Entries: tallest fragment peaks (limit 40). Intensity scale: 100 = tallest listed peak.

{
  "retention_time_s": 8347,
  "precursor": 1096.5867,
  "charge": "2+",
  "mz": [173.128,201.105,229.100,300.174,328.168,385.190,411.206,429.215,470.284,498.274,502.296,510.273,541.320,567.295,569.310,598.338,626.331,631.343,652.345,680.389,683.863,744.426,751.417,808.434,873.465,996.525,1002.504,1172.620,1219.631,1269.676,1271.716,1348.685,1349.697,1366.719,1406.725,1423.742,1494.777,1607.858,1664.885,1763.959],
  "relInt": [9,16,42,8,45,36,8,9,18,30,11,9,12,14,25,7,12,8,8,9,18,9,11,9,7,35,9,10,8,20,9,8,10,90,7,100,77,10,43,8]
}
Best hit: TVPMVGIAGPPGLEELENQIK (confidence 99%)
Modifications: none
Monoisotopic mass: 2191.1559 Da
Share of listed intensity explained: 90%
Protein match: ATP-dependent protease ATPase subunit HslU (hslU, O66574)
Taxon: Aquifex aeolicus
Neutral mass: 2191.159 Da
Order not shown by the fragments: T1-V2, P3-M4, G12-L13, N18-K21
What each peak is: y(13) = 1423.74, y(12) = 1366.72, y(14) = 1494.78, int VPM = 328.17, y(16) = 1664.89, int PM = 229.10, int PMVG = 385.19, y(19)^2 = 996.53, int PMVGI = 498.27, int PMVGIA = 569.31, y(11) = 1269.68, y(12)^2 = 683.86, int PM-CO = 201.11, b(6)-H2O = 567.30, y(11)-H2O^2 = 626.33, y(4) = 502.30, b(8)-H2O = 751.42, y(10) = 1172.62, y(15) = 1607.86, y(12)-NH3 = 1349.70, b(5)-H2O = 510.27, y(6) = 744.43, a(2) = 173.13, y(8) = 1002.50, b(9)-H2O = 808.43, b(4) = 429.22, y(5) = 631.34, b(4)-H2O = 411.21, y(17) = 1763.96, y(7) = 873.47, y(13)-NH3 = 1406.73

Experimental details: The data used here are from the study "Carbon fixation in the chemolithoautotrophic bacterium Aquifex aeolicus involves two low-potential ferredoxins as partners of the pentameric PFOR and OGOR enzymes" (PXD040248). The material is from Aquifex aeolicus. The digest was prepared with trypsin. Spectra from Q Exactive, fragmentation method HCD.